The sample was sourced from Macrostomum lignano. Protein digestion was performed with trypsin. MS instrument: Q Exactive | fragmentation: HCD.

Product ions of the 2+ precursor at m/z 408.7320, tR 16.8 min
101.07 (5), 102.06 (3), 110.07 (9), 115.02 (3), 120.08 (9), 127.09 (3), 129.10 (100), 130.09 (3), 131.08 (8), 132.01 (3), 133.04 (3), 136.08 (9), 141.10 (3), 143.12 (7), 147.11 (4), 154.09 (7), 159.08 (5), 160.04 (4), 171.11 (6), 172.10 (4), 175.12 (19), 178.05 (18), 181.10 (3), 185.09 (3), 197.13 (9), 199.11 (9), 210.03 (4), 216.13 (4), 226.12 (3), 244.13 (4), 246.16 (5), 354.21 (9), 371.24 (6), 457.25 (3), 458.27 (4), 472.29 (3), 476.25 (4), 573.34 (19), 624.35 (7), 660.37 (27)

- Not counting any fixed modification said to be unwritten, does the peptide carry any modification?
  The answer is yes: carbamidomethylation on the N-terminus.

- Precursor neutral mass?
  Taking the proton mass 1.00728 off the m/z and then multiplying by 2 gives 815.449 Da.

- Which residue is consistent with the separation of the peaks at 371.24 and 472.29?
  A residue mass of 101.05, that of threonine (T), matches the observed gap of 101.05.

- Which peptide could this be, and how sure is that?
  [Carbamidomethyl]-VSTTPVR [0.85]

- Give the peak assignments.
  175.12 = y1; 371.24 = y3; 472.29 = y4; 573.34 = y5; 660.37 = y6; 244.13 = b2; 354.21 = y3-NH3; 226.12 = b2-H2O; 129.10 = a1; 216.13 = a2; 171.11 = TP-CO internal; 181.10 = TP-H2O internal; 197.13 = PV internal; 199.11 = TP internal

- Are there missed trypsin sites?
  It has none.

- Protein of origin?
  VWFA domain-containing protein (BOX15_Mlig022224g1, A0A267GJ37), residues 1313 to 1319.

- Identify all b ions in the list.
  b2.

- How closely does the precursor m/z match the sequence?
  The calculated m/z is 408.7323, so the error is -0.8 ppm.